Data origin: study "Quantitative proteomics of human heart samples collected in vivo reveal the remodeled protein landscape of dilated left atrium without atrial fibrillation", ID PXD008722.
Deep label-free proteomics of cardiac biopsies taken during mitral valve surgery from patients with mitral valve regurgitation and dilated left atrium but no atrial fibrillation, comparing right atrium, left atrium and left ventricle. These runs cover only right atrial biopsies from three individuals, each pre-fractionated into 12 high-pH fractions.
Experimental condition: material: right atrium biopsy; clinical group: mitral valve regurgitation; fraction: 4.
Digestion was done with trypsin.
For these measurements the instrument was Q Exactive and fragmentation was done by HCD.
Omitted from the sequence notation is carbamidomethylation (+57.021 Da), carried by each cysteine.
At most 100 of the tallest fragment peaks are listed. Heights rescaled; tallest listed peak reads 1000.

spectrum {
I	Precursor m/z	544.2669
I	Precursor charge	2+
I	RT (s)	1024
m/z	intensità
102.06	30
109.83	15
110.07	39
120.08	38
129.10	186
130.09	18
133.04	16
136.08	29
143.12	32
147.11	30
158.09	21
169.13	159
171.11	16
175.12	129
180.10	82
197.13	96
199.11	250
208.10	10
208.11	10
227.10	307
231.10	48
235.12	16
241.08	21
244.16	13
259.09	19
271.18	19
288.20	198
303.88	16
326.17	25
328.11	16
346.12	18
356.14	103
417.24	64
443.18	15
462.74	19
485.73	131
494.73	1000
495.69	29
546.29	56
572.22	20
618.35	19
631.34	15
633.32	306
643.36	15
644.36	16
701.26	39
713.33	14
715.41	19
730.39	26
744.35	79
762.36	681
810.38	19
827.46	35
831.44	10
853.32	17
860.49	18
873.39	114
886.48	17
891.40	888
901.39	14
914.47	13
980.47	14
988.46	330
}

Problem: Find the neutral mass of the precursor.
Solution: Computed: 1086.519 Da. Method: (m/z − 1.00728) × 2.

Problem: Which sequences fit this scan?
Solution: VPEESEELR
Assignment confidence: high

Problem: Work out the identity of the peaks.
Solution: 175.12 is y1, 288.20 is y2, 417.24 is y3, 546.29 is y4, 633.32 is y5, 762.36 is y6, 891.40 is y7, 988.46 is y8, 494.73 is y8(2+), 197.13 is b2, 326.17 is b3, 158.09 is y1-NH3, 271.18 is y2-NH3, 744.35 is y6-H2O, 873.39 is y7-H2O, 485.73 is y8-H2O(2+), 169.13 is a2, 199.11 is PE-CO internal, 227.10 is PE internal, 231.10 is EE-CO internal, 241.08 is EE-H2O internal, 259.09 is EE internal, 328.11 is EES-H2O internal, 346.12 is EES internal, 356.14 is PEE internal, 443.18 is PEES internal, 572.22 is PEESE internal, 701.26 is PEESEE internal, 102.06 is E immonium

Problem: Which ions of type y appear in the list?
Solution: y1, y2, y3, y4, y5, y6, y7 and y8.

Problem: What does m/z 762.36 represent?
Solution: The ion y6 gives the peak at m/z 762.36; it corresponds to the last 6 residues (ESEELR), charge 1+.

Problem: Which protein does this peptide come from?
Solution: Titin (TTN, Q8WZ42), residues 1990 to 1998.

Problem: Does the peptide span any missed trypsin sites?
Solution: No, none.